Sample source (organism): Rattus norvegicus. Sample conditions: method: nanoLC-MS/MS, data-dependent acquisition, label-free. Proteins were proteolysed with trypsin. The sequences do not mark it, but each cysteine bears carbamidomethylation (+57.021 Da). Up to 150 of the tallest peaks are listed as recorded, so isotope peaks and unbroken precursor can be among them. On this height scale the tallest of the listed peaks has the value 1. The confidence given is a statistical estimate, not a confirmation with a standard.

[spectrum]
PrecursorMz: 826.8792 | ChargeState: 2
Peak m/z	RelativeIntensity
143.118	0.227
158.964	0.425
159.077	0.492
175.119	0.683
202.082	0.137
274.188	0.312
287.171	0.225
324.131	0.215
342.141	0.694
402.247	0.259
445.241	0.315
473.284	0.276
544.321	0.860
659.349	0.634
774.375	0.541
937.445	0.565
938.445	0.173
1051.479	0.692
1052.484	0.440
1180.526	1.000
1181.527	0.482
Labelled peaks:
  1180.526 y10
  544.321 y5
  342.141 b5-H2O
  1051.479 y9
  175.119 y1
  659.349 y6
  937.445 y8
  774.375 y7
  159.077 b2
  1181.527 y10 13C
  1052.484 y9 13C
  274.188 y2
  473.284 y4
  402.247 y3
  938.445 y8 13C
  202.082 internal GSG
Matches:
- TGSGGIENYN[Deamidated]DAAQVR - almost certain
Theoretical neutral mass: 1651.7438 Da
Precursor error: +0.0 ppm
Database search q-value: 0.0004
Stretches of unproven order: T1-G2, S3-I6